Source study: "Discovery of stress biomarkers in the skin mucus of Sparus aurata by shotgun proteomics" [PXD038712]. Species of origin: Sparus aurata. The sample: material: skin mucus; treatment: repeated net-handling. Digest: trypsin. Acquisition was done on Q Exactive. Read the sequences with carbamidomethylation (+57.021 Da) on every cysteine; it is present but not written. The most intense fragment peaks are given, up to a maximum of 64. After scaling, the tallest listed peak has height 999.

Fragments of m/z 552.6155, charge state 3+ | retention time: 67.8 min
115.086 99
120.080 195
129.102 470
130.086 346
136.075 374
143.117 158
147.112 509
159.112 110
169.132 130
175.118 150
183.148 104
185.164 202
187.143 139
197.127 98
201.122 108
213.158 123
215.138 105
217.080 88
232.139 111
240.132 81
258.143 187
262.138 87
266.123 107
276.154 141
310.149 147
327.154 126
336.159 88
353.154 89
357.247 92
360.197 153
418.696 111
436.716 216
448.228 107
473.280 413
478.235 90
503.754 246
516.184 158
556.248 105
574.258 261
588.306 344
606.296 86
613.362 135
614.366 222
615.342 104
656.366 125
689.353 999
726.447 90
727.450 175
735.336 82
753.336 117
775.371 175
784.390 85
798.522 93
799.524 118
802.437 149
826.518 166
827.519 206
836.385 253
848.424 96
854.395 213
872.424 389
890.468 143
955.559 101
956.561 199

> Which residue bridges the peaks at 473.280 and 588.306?
The match is aspartate (D): gap 115.026, residue mass 115.027.

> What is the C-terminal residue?
Arginine (R)

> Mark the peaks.
y1 175.118
y2 232.139
y3 360.197
y4 473.280
y5 588.306
y6 689.353
y7 802.437
b3 266.123
b4 353.154
b9 854.395
b5-H2O 448.228
b7-H2O 606.296
b8-H2O 735.336
b9-H2O 836.385
b9-H2O 2+ 418.696
int(SLG-H2O) 240.132
int(SLG) 258.143

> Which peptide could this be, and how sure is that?
GAHSLGTETITDLQGR, probability 0.99

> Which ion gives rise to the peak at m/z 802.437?
Assignment for m/z 802.437: y7, i.e. the last 7 residues (ITDLQGR), charge 1+.